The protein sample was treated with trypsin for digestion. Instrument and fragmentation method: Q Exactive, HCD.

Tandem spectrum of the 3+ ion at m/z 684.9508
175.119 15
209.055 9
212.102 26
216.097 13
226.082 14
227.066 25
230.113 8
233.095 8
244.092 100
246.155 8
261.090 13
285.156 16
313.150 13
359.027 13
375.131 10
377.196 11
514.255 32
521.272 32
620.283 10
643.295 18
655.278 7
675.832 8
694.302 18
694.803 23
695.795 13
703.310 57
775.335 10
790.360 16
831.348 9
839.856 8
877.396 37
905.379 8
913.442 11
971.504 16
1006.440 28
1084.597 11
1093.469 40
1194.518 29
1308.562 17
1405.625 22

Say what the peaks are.
y1 = 175.119, internal PN = 212.102, a2 = 216.097, b2-H2O = 226.082, b2-NH3 = 227.066, internal ME-CO = 233.095, b2 = 244.092, y2 = 246.155, internal ME = 261.090, y5-H2O++ = 313.150, b3 = 375.131, y3 = 377.196, y4 = 514.255, y5 = 643.295, y12-H2O++ = 694.302, y12-NH3++ = 694.803, y12++ = 703.310, y14++ = 775.335, y6 = 790.360, y15-NH3++ = 831.348, y15++ = 839.856, y7 = 877.396, y16++ = 905.379, y8 = 1006.440, y9 = 1093.469, y10 = 1194.518, y11 = 1308.562, y12 = 1405.625

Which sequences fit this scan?
DQMEGSPNTSESFEHMAR
Certainty: firm, 99%
Other possibilities: nothing close

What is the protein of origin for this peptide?
Proline-rich coiled-coil 2C (Prrc2c, A0ABK0LXS5), residues 766 to 783; it is shared, with other genes numbering 1.